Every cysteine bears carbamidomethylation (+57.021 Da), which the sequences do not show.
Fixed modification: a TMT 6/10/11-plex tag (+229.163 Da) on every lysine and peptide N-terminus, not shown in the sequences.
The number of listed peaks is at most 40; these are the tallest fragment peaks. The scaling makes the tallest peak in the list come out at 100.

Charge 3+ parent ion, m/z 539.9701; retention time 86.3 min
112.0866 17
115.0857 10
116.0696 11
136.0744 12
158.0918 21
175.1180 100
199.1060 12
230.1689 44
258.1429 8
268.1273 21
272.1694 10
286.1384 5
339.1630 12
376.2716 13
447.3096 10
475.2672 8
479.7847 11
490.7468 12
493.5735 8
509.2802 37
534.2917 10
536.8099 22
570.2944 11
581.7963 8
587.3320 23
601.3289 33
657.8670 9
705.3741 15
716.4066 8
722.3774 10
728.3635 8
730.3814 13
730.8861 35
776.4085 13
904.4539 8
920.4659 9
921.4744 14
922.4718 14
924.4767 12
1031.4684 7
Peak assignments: 112.09 = immonium R-NH3 | 158.09 = y1-NH3 | 175.12 = y1 | 230.17 = tag ion | 479.78 = b4^2 | 534.29 = p-NH3^3 | 536.81 = b5^2 | 601.33 = b6^2 | 657.87 = b7^2 | 1031.47 = y8
Sequence: KNEQNELER (prob. 99%)
PTMs: only the fixed ones
Elemental formula: C62[13C]8H118N18[15N]2O23
Precursor error: -0.2 ppm
Explained intensity: 41%
Bond coverage: 6 of 8
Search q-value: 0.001
From protein: Outer dynein arm-docking complex protein DC3 (ODA14, Q7Y0H2)
Position in protein: 13-21

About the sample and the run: Sample: Chlamydomonas reinhardtii. Recorded for this sample: method: TMT 6-plex, Q Exactive Plus. Protease: trypsin. Dissociation method: HCD.